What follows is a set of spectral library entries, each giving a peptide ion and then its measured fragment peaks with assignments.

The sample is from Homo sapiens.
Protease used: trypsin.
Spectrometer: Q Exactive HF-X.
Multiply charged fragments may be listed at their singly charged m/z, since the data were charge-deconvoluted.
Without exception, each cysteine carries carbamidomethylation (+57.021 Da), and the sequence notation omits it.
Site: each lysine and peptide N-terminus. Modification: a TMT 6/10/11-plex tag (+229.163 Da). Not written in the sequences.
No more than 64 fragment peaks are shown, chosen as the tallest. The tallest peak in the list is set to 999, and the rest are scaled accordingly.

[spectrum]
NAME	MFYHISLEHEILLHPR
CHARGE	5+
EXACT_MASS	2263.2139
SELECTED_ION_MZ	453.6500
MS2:
102.055	56 (imm. E)
110.072	999 (imm. H)
112.087	18 (imm. R-NH3)
120.081	44 (imm. F)
136.076	132 (imm. Y)
136.590	16 (y2 2+)
140.082	19
158.093	21 (y1-NH3)
173.129	43 (int IS-CO)
175.120	189 (y1)
201.124	18 (int IS)
205.120	25 (y3 2+)
215.140	47 (int LE-CO)
221.104	18
223.156	33 (int HI-CO)
230.171	66 (tag ion)
239.115	21 (int EH-CO)
243.135	19 (int LE)
249.099	26 (int EH-H2O)
251.151	31 (int HI)
255.146	61 (y2-NH3)
267.110	65 (int EH)
272.173	350 (y2)
273.213	20
333.217	33 (a1)
361.212	106 (b1)
364.235	17 (int LLH)
380.194	22 (int LEH)
396.153	16 (int EHE)
409.232	84 (y3)
461.245	17 (b5 2+)
467.226	15 (int SLEH)
480.286	37 (a2)
508.280	160 (b2)
522.316	88 (y4)
580.310	21
591.374	71
596.270	31
635.401	88 (y5)
643.350	52 (a3)
671.344	220 (b3)
709.353	24
717.370	21
748.486	53 (y6)
780.408	47 (a4)
808.403	244 (b4)
846.411	27
877.528	49 (y7)
922.492	22
935.582	21
990.508	95 (b6-H2O)
1008.520	105 (b6)
1014.587	18 (y8)
1103.591	28 (b7-H2O)
1121.606	22 (b7)
1220.715	50
1250.647	192 (b8)
1341.879	23
1359.710	48 (a9)
1387.707	171 (b9)
1516.750	174 (b10)
1655.964	41
1812.084	70
1812.770	44
Posterior probability: 99%

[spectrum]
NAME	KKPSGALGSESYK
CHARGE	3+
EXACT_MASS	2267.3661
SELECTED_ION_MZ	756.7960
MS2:
155.126	15
156.124	13
158.136	13
173.150	14
176.160	11
214.442	18
230.171	171 (tag ion)
376.277	50 (y1)
539.340	19 (y2)
587.429	28 (b1)
626.373	37 (y3)
787.562	15
842.447	11 (y5)
899.470	41 (y6)
916.693	35 (a2)
944.688	55 (b2)
1012.555	19 (y7)
1100.779	10 (a4)
1128.775	13 (b4)
1140.613	12 (y9)
1185.795	27 (b5)
1228.839	58 (a6)
1256.833	57 (b6)
1324.697	50 (y11)
1341.924	28 (a7)
1369.919	34 (b7)
1426.940	25 (b8)
1485.977	14
1524.829	11
1615.021	18 (a10)
1643.015	36 (b10)
1681.958	21 (y12)
1712.038	11 (b11-H2O)
1730.045	21 (b11)
1865.116	17 (a12)
1893.108	13 (b12)
1911.126	17
1954.127	57
1958.145	15
1959.134	32
2039.218	38
2081.237	10
2093.238	30
2096.247	22
2111.256	398
2114.264	226
2170.344	24
2188.351	15
2238.368	10
2250.372	39
2268.382	999 (precursor)
Posterior probability: 99%